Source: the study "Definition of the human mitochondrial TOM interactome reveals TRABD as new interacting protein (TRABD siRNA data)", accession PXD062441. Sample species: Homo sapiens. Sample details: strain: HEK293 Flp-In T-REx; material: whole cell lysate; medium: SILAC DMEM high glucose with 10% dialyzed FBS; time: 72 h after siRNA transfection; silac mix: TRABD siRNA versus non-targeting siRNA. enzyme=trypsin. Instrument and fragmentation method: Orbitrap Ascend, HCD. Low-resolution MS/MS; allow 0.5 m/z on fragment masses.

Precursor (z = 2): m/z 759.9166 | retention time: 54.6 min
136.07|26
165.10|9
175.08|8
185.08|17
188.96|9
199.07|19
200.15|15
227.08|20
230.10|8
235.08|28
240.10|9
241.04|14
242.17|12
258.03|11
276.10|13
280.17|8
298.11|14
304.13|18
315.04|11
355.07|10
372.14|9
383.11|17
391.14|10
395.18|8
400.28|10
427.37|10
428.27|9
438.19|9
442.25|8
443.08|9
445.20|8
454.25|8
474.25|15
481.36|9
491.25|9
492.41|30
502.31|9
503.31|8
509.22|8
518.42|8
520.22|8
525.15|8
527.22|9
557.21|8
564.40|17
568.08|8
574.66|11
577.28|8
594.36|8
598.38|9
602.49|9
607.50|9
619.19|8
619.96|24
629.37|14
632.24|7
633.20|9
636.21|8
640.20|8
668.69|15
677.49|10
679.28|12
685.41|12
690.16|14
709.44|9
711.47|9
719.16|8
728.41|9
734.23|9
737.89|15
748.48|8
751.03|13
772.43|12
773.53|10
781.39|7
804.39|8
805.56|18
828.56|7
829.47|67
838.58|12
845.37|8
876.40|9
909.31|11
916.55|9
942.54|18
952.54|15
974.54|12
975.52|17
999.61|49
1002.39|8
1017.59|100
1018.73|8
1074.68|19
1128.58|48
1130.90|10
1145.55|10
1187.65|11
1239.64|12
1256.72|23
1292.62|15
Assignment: LLFQPDQNAPPIR[+10.0083]
P(correct): 0.99
Modified residues: a heavy SILAC label on R13; Molecular formula: C63[13C]6H109N15[15N]4O19; Calculated monoisotopic mass: 1517.8230 Da; Explained intensity: 30%
Peaks accounted for:
185.08: y1
199.07: a2
227.08: b2
280.17: y2-H2O
298.11: y2
395.18: y3
474.25: a4 or y4-H2O
492.41: y4
502.31: b4
509.22: y9++
677.49: y6
751.03: precursor-H2O++
805.56: y7
999.61: a9 or y9-H2O
1017.59: y9
1018.73: y9 isotope
1128.58: y10-NH3
1145.55: y10
1292.62: y11